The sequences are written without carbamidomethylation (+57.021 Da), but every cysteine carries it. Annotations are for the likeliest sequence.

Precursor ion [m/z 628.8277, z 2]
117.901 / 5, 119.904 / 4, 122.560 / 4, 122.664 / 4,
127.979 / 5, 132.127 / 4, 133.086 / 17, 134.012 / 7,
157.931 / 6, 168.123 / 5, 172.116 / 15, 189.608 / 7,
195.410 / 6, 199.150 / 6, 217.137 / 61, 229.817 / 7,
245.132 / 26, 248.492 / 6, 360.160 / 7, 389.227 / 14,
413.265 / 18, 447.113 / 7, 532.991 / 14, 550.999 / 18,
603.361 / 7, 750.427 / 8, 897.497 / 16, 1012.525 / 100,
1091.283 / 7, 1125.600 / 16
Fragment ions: {"y3+ +FSK[+8.0142]": 389.227, "y5+ +TI": 603.361, "y6+ +F": 750.427, "y7+ +F": 897.497, "y8+ +D": 1012.525, "y9+ +L": 1125.600, "b2+ +ML": 245.132, "b3+ +D": 360.160, "a2+": 217.137}
Putative peptide: MLDFFTIFSK[+8.0142]
Confidence: very high, 99%
Lower-ranked matches: -
Modified residues: a heavy SILAC label on K10 | Chemical formula: C55[13C]6H89N9[15N]2O15S | Theoretical neutral mass: 1255.6402 Da | Precursor mass error: +0.5 ppm | Matched intensity: 60% | Cleavages seen: 6 of 9 | From protein: Signal recognition particle receptor subunit alpha (SRPRA, P08240) | Species: Homo sapiens | Measured neutral mass: 1255.641 Da

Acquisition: Source species: Homo sapiens. The sample: strain: Jurkat T cells with heavy-labelled Raji B cells; material: PD-1-OST affinity-purified complexes from cell lysate; extract: Strep-Tactin affinity purification. Digest: trypsin. Instrument for these spectra: Orbitrap Fusion Lumos. Processing: isotope clusters collapsed and converted to charge 1; other peaks left as measured.